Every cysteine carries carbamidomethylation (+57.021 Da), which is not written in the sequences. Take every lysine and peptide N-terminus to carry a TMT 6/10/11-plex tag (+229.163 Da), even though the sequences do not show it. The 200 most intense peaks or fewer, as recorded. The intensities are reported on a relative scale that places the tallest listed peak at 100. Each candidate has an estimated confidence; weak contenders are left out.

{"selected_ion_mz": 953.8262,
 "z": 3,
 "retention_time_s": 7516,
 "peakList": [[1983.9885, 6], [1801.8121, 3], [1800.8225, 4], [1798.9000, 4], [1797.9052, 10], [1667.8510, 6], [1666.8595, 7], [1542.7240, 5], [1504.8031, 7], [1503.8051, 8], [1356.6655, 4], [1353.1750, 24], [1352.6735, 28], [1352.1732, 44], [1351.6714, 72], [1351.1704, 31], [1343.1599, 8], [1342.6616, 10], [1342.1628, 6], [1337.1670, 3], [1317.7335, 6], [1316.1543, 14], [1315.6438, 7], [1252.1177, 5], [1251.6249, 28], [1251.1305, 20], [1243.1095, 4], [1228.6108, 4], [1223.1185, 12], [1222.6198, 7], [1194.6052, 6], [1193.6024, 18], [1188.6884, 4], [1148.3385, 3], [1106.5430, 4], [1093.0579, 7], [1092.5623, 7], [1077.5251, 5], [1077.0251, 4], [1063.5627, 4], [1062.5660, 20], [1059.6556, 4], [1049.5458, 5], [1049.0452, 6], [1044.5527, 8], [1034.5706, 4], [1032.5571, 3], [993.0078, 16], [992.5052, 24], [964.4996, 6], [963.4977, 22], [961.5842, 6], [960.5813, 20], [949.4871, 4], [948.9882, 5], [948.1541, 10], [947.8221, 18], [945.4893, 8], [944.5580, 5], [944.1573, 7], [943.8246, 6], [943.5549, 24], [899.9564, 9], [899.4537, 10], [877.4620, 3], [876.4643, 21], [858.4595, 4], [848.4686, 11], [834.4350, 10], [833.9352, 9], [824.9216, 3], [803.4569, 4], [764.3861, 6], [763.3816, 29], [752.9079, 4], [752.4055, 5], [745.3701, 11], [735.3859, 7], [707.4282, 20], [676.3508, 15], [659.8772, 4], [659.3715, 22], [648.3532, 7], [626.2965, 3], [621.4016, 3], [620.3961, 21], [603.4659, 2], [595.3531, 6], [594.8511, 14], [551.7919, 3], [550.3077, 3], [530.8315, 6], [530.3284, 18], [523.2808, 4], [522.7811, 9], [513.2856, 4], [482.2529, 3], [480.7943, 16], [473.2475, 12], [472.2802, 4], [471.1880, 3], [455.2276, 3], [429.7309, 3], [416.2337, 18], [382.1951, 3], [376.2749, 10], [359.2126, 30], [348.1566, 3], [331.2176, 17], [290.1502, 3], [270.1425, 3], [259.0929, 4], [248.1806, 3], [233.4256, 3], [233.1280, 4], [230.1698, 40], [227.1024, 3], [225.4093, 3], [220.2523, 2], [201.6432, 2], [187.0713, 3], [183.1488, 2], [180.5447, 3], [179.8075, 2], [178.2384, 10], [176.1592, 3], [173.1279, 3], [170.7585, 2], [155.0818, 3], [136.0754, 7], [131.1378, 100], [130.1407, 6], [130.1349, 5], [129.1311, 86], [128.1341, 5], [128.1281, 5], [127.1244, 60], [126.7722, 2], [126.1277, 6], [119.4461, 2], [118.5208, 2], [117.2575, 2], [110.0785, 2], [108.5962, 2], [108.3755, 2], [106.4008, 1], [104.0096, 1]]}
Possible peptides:
  EGPYSISVMYGEEEVPRSPFK (prob. 99%)
PTMs: only the fixed ones
Calculated monoisotopic mass: 2858.4566 Da
Matched intensity: 74%
Bonds covered: 17 of 20
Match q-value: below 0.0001
Source protein: Calponin-homology (CH) domain-containing protein (FLNA, A0ABI7VSR4)
Protein positions: 1516-1536
Protein's organism: Felis catus
Residues whose order the peaks leave open: G11-E12, P16-R17, P19-F20
Fragment assignments: 131.1378 -> tag reporter, 129.1311 -> tag reporter, 127.1244 -> tag reporter, 230.1698 -> intact tag, 359.2126 -> b1, 763.3816 -> b5, 1251.6249 -> y20(2+) isotope, 943.5549 -> y6-NH3, 992.5052 -> y15(2+), 659.3715 -> y9(2+), 963.4977 -> b7, 876.4643 -> b6, 620.3961 -> y3, 1062.5660 -> b8, 707.4282 -> y4, 1251.1305 -> y20(2+), 960.5813 -> y6, 416.2337 -> b2, 530.3284 -> y7(2+), 1193.6024 -> b9, 947.8221 -> precursor-H2O(3+), 331.2176 -> a1, 993.0078 -> y15(2+) isotope, 480.7943 -> y6(2+), 676.3508 -> b4, 594.8511 -> y8(2+), 1223.1185 -> y19(2+) isotope, 745.3701 -> b5-H2O, 848.4686 -> a6, 834.4350 -> y12(2+) isotope, 899.4537 -> y13(2+), 948.1541 -> precursor-H2O(3+) isotope, 376.2749 -> y1, 1797.9052 -> y13, 833.9352 -> y12(2+), 899.9564 -> y13(2+) isotope, 945.4893 -> b7-H2O, 1044.5527 -> b8-H2O, 1503.8051 -> y11, 1222.6198 -> y19(2+), 648.3532 -> a4, 1504.8031 -> y11 isotope, 136.0754 -> Y immonium, 1666.8595 -> y12, 1093.0579 -> y17(2+) isotope, 735.3859 -> a5, 1092.5623 -> y17(2+), 130.1407 -> tag reporter, 1667.8510 -> y12 isotope, 961.5842 -> y6 isotope, 1194.6052 -> b9 isotope, 126.1277 -> tag reporter, 530.8315 -> y7(2+) isotope, 964.4996 -> b7 isotope, 1317.7335 -> y9, 764.3861 -> b5 isotope, 1049.0452 -> y16(2+), 1983.9885 -> y15, 595.3531 -> y8(2+) isotope, 128.1281 -> tag reporter, 752.4055 -> y11(2+), 1077.5251 -> b17(2+) isotope, 1049.5458 -> y16(2+) isotope, 1252.1177 -> y20(2+) 2nd isotope, 128.1341 -> tag reporter, 944.5580 -> y6-NH3 isotope, 130.1349 -> tag reporter, 1542.7240 -> b12, 948.9882 -> y14(2+), 1059.6556 -> y7, 659.8772 -> y9(2+) isotope, 1063.5627 -> b8 isotope, 1188.6884 -> y8, 259.0929 -> int. EE, 472.2802 -> y6-NH3(2+), 513.2856 -> b3, 1077.0251 -> b17(2+), 949.4871 -> y14(2+) isotope, 752.9079 -> y11(2+) isotope, 1798.9000 -> y13 isotope, 858.4595 -> b6-H2O, 1034.5706 -> a8, 1800.8225 -> b14, 1356.6655 -> b10, 877.4620 -> b6 isotope, 187.0713 -> int. GE, 348.1566 -> int. PYS, 824.9216 -> y12-H2O(2+), 621.4016 -> y3 isotope, 1801.8121 -> b14 isotope, 155.0818 -> int. GP

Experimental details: Source species: Felis catus. Recorded for this sample: material: kidney medulla. Digestion enzyme: trypsin. Spectrometer: Orbitrap Fusion Lumos.